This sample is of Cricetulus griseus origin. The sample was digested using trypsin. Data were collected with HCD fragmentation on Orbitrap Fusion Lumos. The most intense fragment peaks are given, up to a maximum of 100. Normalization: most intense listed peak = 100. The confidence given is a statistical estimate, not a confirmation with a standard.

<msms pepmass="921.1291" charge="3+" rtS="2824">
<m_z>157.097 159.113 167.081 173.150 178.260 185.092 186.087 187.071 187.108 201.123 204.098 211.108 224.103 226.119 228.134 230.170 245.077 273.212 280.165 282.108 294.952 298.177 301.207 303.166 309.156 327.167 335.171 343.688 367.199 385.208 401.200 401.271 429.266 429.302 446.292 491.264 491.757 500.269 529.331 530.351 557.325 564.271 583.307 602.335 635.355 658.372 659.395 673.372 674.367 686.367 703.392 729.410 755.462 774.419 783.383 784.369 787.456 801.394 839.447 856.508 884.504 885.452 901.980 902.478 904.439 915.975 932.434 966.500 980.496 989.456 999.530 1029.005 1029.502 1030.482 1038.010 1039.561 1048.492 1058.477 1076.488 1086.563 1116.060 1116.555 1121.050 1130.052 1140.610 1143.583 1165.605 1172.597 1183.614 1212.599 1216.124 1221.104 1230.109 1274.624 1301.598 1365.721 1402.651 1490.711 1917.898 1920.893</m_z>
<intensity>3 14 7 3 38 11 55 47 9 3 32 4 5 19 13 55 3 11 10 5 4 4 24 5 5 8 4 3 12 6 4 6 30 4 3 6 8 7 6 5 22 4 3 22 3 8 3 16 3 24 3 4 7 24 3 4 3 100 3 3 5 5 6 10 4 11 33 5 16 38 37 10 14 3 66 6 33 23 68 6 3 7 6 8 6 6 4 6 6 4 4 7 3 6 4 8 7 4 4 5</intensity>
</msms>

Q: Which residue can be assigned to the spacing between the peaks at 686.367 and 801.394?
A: With a residue mass of 115.027, aspartate (D) matches the gap of 115.027.

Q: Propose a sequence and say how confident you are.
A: [+229.1629]-AQQEDMGSPQTAK[+229.1629]EDPSLSVQG, probability 99%

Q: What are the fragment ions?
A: y2 (204.10), y3 (303.17), b1 (301.21), b2 (429.27), b3 (557.33), b4 (686.37), b5 (801.39), b6 (932.43), b7 (989.46), b8 (1076.49), b10 (1301.60), b11 (1402.65), b13++ (915.98), b14++ (980.50), b15++ (1038.01), b17++ (1130.05), b19++ (1230.11), y2-H2O (186.09), y2-NH3 (187.07), b5-H2O (783.38), b5-NH3 (784.37), b8-H2O (1058.48), b15-H2O++ (1029.01), b15-NH3++ (1029.50), b17-H2O++ (1121.05), b19-H2O++ (1221.10), a1 (273.21), a2 (401.27), a3 (529.33), a4 (658.37), a6 (904.44), a8 (1048.49), SP-CO internal (157.10), SV-CO internal (159.11), SP-H2O internal (167.08), SP internal (185.09), SV internal (187.11), SL internal (201.12), PQ internal (226.12), VQ internal (228.13), ED internal (245.08), PSL-H2O internal (280.17), PSL internal (298.18), PQT-H2O internal (309.16), PQT internal (327.17), PSLS internal (385.21), AK[+229.1629] internal (429.30), TAK[+229.1629] internal (530.35), K[+229.1629]ED internal (602.34), TAK[+229.1629]E internal (659.40), AK[+229.1629]ED internal (673.37), PQTAK[+229.1629] internal (755.46), PQTAK[+229.1629]E internal (884.50), intact tag (230.17)